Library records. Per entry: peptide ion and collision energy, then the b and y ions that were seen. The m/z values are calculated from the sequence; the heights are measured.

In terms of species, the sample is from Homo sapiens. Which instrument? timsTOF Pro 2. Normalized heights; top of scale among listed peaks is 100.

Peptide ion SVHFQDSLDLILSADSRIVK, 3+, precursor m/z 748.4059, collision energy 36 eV
571.777 100 b10²⁺
602.398 49 y5
628.320 66 b11²⁺
714.321 5 b6
765.448 49 y14²⁺
875.495 33 y8
886.991 39 y16²⁺
914.437 58 b8
988.579 45 y9
1029.055 57 y18²⁺
1029.464 63 b9
1101.663 44 y10
1142.548 49 b10

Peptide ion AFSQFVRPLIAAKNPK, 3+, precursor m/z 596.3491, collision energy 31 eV
244.166 20 y2
306.145 20 b3
314.692 31 y6²⁺
358.208 14 y3
418.724 18 b7²⁺
434.203 14 b4
476.303 19 y9²⁺
486.303 15 y4
554.353 39 y10²⁺
557.341 16 y5
603.888 21 y11²⁺
628.378 28 y6
677.422 44 y12²⁺
715.419 13 b13²⁺
741.451 25 y13²⁺
741.462 28 y7
784.967 100 y14²⁺
836.441 11 b7
854.546 15 y8
858.501 23 y15²⁺
951.599 9 y9
1046.578 13 b9

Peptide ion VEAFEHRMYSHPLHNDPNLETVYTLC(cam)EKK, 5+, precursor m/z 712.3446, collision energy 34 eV
229.118 84 b2
275.208 45 y2
389.710 72 y6²⁺
404.250 68 y3
447.224 60 b4
471.242 95 y7²⁺
564.281 87 y4
571.300 69 y9²⁺
576.266 52 b5
625.785 92 b10²⁺
677.365 83 y5
694.314 64 b11²⁺
713.325 84 b6
778.413 57 y6
797.911 100 y13²⁺
799.383 29 b13²⁺
867.912 37 b14²⁺
924.934 53 b15²⁺
941.476 84 y7
982.447 69 b16²⁺
1040.545 29 y8
1141.592 55 y9
1270.635 48 y10

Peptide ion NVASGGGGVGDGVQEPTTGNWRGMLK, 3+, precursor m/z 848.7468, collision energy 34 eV
214.119 38 b2
285.156 50 b3
372.188 37 b4
543.252 29 b7
600.274 39 b8
630.830 52 y11²⁺
695.351 57 y12²⁺
699.342 64 b9
837.425 45 y15²⁺
894.939 37 y16²⁺
923.449 51 y17²⁺
1001.494 27 y19²⁺
1027.480 12 b13
1030.005 71 y20²⁺
1058.516 37 y21²⁺
1087.026 39 y22²⁺
1130.542 57 y23²⁺
1166.061 100 y24²⁺
1260.652 11 y11

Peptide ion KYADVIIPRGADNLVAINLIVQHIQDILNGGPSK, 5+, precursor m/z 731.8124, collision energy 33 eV
445.241 53 y5
478.230 20 b4
514.772 12 y10²⁺
559.283 32 y6
571.314 55 y11²⁺
577.298 20 b5
639.844 54 y12²⁺
650.356 50 b12²⁺
672.367 46 y7
690.382 23 b6
703.873 25 y13²⁺
707.378 100 b13²⁺
753.407 55 y14²⁺
763.920 60 b14²⁺
785.452 60 y8
803.466 10 b7
809.949 38 y15²⁺
813.454 77 b15²⁺
848.973 51 b16²⁺
866.491 37 y16²⁺
900.479 34 y9
905.515 59 b17²⁺
923.513 48 y17²⁺
962.536 64 b18²⁺
980.055 58 y18²⁺
1015.573 52 y19²⁺
1028.537 21 y10
1065.108 73 y20²⁺
1121.650 11 y21²⁺
1125.154 37 b21²⁺
1141.621 41 y11

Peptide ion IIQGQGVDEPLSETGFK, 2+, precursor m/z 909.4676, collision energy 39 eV
355.234 92 b3
452.250 33 y4
540.314 36 b5
581.293 56 y5
597.336 52 b6
668.325 36 y6
696.404 64 b7
811.431 25 b8
878.462 100 y8
940.473 38 b9
1007.504 40 y9
1037.526 20 b10
1122.531 60 y10
1150.610 28 b11
1221.600 6 y11
1237.642 60 b12
1278.621 41 y12
1463.701 45 y14